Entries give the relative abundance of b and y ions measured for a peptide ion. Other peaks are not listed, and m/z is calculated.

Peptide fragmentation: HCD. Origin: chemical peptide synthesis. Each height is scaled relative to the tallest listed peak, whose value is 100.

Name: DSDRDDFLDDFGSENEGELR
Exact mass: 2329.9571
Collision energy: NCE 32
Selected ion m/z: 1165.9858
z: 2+
#M/Z,Abund,ion
1137.5171,100,y10
1007.4429,88,y17++
1108.4723,81,y19++
1252.5441,77,y11
1079.4276,72,b9
1194.4546,60,b10
288.2030,48,y2
704.2482,48,b6
175.1190,31,y1
964.4007,29,b8
1627.7235,27,y14
474.2671,26,y4
717.3526,23,y6
589.2213,20,b5

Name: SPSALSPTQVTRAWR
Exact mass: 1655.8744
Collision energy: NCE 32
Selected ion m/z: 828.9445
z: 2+
#M/Z,Abund,ion
175.1190,100,y1
343.1612,41,b4
1114.6116,35,y9
456.2453,33,b5
1201.6437,31,y10
736.9020,30,y13++
785.4285,29,y14++
543.2773,28,b6
693.3860,27,y12++
185.0921,27,b2
557.8094,27,y9++
1482.7699,15,b14
272.1241,13,b3
601.3254,10,y10++

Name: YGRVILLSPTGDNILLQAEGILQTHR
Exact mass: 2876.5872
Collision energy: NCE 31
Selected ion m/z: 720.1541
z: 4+
#M/Z,Abund,ion
902.5458,100,b8
702.4297,72,b6
824.4737,69,y7
815.5138,69,b7
1024.5535,60,y9
988.5316,56,y18++
654.3682,56,y5
953.5163,45,y8
1152.6119,35,y10
541.2841,34,y4
413.2256,34,y3
589.3456,30,b5
659.3568,27,y18+++
1265.6960,27,y11
689.8937,26,y12++
889.4814,24,y16++
175.1190,22,y1
633.3517,20,y11++
1378.7802,14,y12
767.4523,14,y6
512.7803,12,y9++
312.1779,12,y2
412.7405,11,y7++
940.0052,11,y17++
803.4572,11,y14++
1032.0476,11,y19++
451.7766,10,b8++
750.4145,9,b14++
576.8096,9,y10++
746.4357,8,y13++
477.2618,8,y8++
377.1932,6,b3
327.6877,6,y5++
860.9706,6,y15++
351.7185,5,b6++
688.3675,4,y19+++
476.2616,3,b4
500.3029,3,b9++
693.8724,3,b13++
181.0996,3,y4+++
408.2605,3,b7++

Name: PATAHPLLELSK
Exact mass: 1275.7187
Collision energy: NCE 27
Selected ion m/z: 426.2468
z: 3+
#M/Z,Abund,ion
400.2498,100,y7++
590.3402,98,y11++
799.4924,48,y7
589.3555,43,y5
478.2408,40,b5
147.1128,33,y1
465.7558,30,b9++
554.8217,27,y10++
234.1448,22,y2
169.0972,20,b2
344.6925,20,b7++
702.4396,19,y6
468.7793,16,y8++
347.2289,14,y3
239.6241,14,b5++
341.1819,12,b4
930.5043,10,b9
476.2715,8,y4
270.1448,7,b3
522.2979,7,b10++

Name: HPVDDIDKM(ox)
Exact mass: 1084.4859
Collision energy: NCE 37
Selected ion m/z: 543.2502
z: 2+
#M/Z,Abund,ion
166.0532,100,y1
235.1190,62,b2
409.1751,40,y3
294.1482,25,y2
752.3131,16,y6
948.4343,15,y8
792.3522,14,b7
564.2413,13,b5
677.3253,11,b6
474.7208,9,y8++
522.2592,8,y4
920.4472,8,b8
637.2861,7,y5

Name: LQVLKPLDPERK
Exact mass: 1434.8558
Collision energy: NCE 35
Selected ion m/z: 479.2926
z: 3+
#M/Z,Abund,ion
854.4730,100,y7
529.3093,90,y4
242.1499,51,b2
427.7402,37,y7++
491.7876,35,y8++
265.1583,30,y4++
147.1128,23,y1
597.8639,23,y10++
644.3362,15,y5
341.2183,13,b3
661.8932,9,y11++
303.2139,7,y2
982.5680,7,y8
757.4203,6,y6
548.3297,6,y9++
432.2565,6,y3
379.2138,3,y6++
1095.6521,2,y9
152.1106,2,y2++

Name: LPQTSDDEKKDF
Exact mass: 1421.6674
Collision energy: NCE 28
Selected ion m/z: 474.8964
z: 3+
#M/Z,Abund,ion
655.2990,100,y11++
542.7433,41,y9++
333.6765,29,y5++
606.7726,27,y10++
391.1900,21,y6++
1084.4794,14,y9
409.2082,13,y3
166.0863,12,y1
492.2195,12,y8++
537.3031,11,y4
211.1441,10,b2
983.4316,9,y8
666.3457,7,y5
448.7034,7,y7++
281.1132,6,y2
757.3363,6,b7
781.3727,6,y6
896.3996,6,y7
269.1552,4,y4++
629.3015,4,b11++
642.3093,3,b6
339.2027,2,b3
440.2504,2,b4
1212.5378,1,y10
571.7880,1,b10++
527.2824,1,b5

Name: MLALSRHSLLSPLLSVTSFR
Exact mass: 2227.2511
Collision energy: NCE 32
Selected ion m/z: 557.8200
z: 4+
#M/Z,Abund,ion
510.2671,100,y4
605.3423,72,b11++
696.3675,71,y6
710.4106,57,b13++
710.4139,57,y13++
175.1190,26,y1
809.4451,24,b7
809.4516,24,y7
653.8687,24,b12++
409.2194,18,y3
561.8262,18,b10++
1209.6772,18,b11
609.3355,18,y5
810.4687,17,b15++
448.7422,15,b8++
505.2842,14,b9++
766.9527,11,b14++

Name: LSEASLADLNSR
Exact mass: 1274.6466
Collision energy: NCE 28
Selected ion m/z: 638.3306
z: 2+
#M/Z,Abund,ion
675.3420,100,y6
875.4581,71,y8
788.4261,48,y7
604.3049,46,y5
946.4952,36,y9
201.1234,28,b2
1075.5378,22,y10
401.2031,19,b4
489.2780,18,y4
330.1660,15,b3
1162.5698,13,y11
175.1190,12,y1
376.1939,12,y3
601.3192,9,b6
488.2351,8,b5
262.1510,8,y2
787.3832,5,b8
581.7886,4,y11++

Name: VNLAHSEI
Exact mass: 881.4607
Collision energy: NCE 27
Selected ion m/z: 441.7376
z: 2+
#M/Z,Abund,ion
783.3995,100,y7
214.1186,97,b2
669.3566,93,y6
556.2725,50,y5
485.2354,41,y4
132.1019,36,y1
751.3734,20,b7
327.2027,8,b3
376.1903,6,b7++
535.2987,6,b5
392.2034,5,y7++
622.3307,4,b6
335.1819,3,y6++
348.1765,3,y3
398.2398,1,b4
261.1445,1,y2

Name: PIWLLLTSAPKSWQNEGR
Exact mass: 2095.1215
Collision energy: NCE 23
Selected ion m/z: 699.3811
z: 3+
#M/Z,Abund,ion
943.4996,100,y16++
211.1441,48,b2
737.3759,46,y13++
793.9179,42,y14++
680.8339,40,y12++
850.4600,22,y15++
397.2234,22,b3
630.3100,22,y11++
510.3075,20,b4
623.3915,19,b5
551.2755,16,y9++
586.7940,13,y10++
736.4756,10,b6
1000.0416,7,y17++
837.5233,4,b7
232.1404,3,y2
1101.5436,3,y9
876.3959,3,y7
747.4294,2,b13++
789.3638,2,y6
924.5553,1,b8
603.2845,1,y5
502.7491,1,y8++

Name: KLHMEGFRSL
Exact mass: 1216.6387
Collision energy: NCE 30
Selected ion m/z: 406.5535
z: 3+
#M/Z,Abund,ion
579.3250,100,y5
110.0706,46,immonium H
708.3675,45,y6
545.2791,33,y9++
488.7371,31,y8++
379.2452,30,b3
839.4080,22,y7
522.3035,15,y4
375.2350,14,y3
320.1678,8,b5++
219.1339,4,y2
132.1019,4,y1
510.2857,4,b4
420.2076,4,y7++
190.1263,3,b3++
242.1863,3,b2
261.6554,2,y4++
290.1661,2,y5++
255.6465,2,b4++
348.6785,1,b6++
639.3283,1,b5
422.2127,1,b7++
976.4669,1,y8
543.7793,1,b9++
500.2633,1,b8++

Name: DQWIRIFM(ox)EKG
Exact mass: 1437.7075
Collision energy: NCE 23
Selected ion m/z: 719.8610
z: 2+
#M/Z,Abund,ion
662.3475,100,y10++
682.3450,51,b10++
1235.5878,38,b9
244.0928,35,b2
204.1343,24,y2
959.5098,22,b7
598.3182,20,y9++
1106.5452,19,b8
812.4413,18,b6
430.1721,17,b3
627.2807,12,y5
480.2122,11,y4
699.3573,11,b5
333.1768,9,y3
618.2975,9,b9++
896.4658,9,y7
1195.6293,8,y9
553.7762,7,b8++
543.2562,6,b4
740.3647,6,y6
1009.5499,4,y8